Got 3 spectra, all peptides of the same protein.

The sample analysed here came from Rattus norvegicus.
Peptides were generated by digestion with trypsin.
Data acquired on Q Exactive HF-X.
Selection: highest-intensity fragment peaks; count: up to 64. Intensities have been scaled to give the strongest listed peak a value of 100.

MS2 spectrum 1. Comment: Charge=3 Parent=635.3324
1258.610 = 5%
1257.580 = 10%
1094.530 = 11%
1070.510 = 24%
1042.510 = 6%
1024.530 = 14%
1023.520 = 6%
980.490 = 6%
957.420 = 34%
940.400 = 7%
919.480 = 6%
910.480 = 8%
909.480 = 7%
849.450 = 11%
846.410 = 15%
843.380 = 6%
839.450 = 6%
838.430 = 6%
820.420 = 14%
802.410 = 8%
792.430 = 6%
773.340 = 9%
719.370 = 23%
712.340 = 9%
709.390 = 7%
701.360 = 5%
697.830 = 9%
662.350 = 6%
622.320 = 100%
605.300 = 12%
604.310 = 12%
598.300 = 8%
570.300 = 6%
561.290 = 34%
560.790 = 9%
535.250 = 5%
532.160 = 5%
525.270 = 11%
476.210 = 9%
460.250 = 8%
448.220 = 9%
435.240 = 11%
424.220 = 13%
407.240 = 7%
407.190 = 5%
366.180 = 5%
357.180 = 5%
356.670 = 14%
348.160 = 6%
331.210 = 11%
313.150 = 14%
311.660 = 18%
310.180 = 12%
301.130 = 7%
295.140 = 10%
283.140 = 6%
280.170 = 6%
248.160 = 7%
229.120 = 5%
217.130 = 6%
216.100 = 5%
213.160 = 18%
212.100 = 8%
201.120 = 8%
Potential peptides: {"VLPTVHYNMGGIPTNYK": 0.99}
Assignments:
310.180 y2
424.220 y3
525.270 y4
622.320 y5
311.660 y5 2+
792.430 y7
849.450 y8
980.490 y9
1094.530 y10
1257.580 y11
697.830 y12 2+
846.410 y15 2+
213.160 b2
407.190 y3-NH3
604.310 y5-H2O
605.300 y5-NH3
295.140 int(PTN-H2O)
313.150 int(PTN)
598.300 int(PTVHY)
712.340 int(PTVHYN)

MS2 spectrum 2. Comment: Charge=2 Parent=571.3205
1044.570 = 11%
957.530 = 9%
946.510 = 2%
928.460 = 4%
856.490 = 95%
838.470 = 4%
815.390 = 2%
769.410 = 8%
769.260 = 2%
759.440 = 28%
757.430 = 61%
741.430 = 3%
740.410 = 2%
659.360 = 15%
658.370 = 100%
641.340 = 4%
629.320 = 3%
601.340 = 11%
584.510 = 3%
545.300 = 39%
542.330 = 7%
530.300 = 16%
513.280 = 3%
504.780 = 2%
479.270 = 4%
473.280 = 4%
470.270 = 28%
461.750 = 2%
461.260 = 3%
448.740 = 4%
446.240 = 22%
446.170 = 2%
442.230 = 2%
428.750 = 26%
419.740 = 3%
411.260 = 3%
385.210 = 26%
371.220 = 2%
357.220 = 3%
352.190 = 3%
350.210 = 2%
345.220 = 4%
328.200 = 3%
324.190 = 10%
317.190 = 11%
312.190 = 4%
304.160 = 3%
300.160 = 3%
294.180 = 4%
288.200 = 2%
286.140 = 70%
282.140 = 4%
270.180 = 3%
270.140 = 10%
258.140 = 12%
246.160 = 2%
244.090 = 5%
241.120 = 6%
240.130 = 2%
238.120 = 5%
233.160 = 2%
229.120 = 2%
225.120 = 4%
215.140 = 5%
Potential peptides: {"DAVVVGAGGAGLR": 0.99}
Assignments:
288.200 y2
345.220 y3
473.280 y5
530.300 y6
601.340 y7
658.370 y8
757.430 y9
856.490 y10
428.750 y10 2+
286.140 b3
385.210 b4
328.200 y3-NH3
513.280 y6-NH3
641.340 y8-NH3
740.410 y9-NH3
258.140 a3
270.180 int(AVV)

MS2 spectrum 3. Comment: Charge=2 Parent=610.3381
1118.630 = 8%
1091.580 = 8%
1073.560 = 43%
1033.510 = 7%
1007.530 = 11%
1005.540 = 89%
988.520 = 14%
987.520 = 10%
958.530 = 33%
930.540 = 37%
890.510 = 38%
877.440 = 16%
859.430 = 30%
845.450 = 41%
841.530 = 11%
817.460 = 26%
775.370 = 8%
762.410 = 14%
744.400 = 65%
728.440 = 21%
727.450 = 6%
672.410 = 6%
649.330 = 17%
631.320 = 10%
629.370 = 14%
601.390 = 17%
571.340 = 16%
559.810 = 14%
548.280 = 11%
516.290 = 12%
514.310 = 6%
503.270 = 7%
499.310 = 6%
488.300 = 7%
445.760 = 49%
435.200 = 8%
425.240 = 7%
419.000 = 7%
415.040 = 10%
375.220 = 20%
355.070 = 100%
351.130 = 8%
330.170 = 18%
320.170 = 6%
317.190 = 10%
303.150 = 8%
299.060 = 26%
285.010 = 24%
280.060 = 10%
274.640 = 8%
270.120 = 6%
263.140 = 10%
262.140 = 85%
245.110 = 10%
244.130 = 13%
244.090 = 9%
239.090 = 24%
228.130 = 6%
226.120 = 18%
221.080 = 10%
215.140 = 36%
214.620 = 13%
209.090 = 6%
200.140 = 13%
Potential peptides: {"TLDYRPVIDK": 0.99}
Assignments:
262.140 y2
375.220 y3
571.340 y5
727.450 y6
890.510 y7
445.760 y7 2+
1005.540 y8
503.270 y8 2+
1118.630 y9
559.810 y9 2+
215.140 b2
330.170 b3
649.330 b5
845.450 b7
958.530 b8
1073.560 b9
244.130 y2-H2O
245.110 y2-NH3
987.520 y8-H2O
988.520 y8-NH3
631.320 b5-H2O
817.460 a7
930.540 a8
320.170 int(YR)
425.240 int(PVID)
435.200 int(DYR)
516.290 int(YRPV)
548.280 int(LDYR)

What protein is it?
Succinate dehydrogenase [ubiquinone] flavoprotein subunit, mitochondrial (Sdha, Q920L2).

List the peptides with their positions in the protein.
DAVVVGAGGAGLR (55-67), VLPTVHYNMGGIPTNYK (394-410), TLDYRPVIDK (630-639).

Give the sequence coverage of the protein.
The protein has 656 residues and they cover 40 of them (6%).